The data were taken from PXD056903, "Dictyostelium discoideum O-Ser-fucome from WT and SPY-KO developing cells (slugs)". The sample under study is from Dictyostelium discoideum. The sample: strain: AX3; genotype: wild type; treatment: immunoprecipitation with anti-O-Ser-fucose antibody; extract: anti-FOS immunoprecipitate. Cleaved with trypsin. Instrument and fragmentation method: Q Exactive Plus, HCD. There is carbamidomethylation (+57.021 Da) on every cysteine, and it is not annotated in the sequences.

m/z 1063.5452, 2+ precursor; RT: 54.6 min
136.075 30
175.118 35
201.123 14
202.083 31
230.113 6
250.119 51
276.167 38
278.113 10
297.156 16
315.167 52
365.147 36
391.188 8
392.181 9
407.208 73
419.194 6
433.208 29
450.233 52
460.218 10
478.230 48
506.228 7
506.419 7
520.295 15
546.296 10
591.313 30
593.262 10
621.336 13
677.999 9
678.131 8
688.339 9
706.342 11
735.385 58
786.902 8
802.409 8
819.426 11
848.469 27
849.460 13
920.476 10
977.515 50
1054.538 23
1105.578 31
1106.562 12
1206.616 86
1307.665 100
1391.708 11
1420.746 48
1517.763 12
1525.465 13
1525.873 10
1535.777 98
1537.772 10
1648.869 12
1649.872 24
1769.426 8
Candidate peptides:
#1 LSNYIDLTTQEINTLMTR: 0.99
Modifications: none
Theoretical neutral mass: 2125.0725 Da
Precursor error: +1.6 ppm
Share of listed intensity explained: 87%
Bonds covered: 16 of 17
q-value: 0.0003
Protein: Ubiquitin-like domain-containing protein (DDB_G0283971, Q54QA5)
Species: Dictyostelium discoideum
Fragment ions: 175.118 = y1; 276.167 = y2; 407.208 = y3; 520.295 = y4; 621.336 = y5; 735.385 = y6; 848.469 = y7; 977.515 = y8; 1105.578 = y9; 1206.616 = y10; 1307.665 = y11; 1420.746 = y12; 1535.777 = y13; 1648.869 = y14; 201.123 = b2; 315.167 = b3; 478.230 = b4; 591.313 = b5; 706.342 = b6; 819.426 = b7; 920.476 = b8; 1391.708 = b12; 1517.763 = y13-H2O; 297.156 = b3-H2O; 460.218 = b4-H2O; 688.339 = b6-H2O; 802.409 = b7-NH3; 450.233 = a4; 1054.538 = precursor-H2O++; 202.083 = internal SN; 230.113 = internal TQ; 250.119 = internal NY-CO; 278.113 = internal NY; 365.147 = internal SNY; 392.181 = internal YID; 506.228 = internal NYID; 136.075 = Imm-Y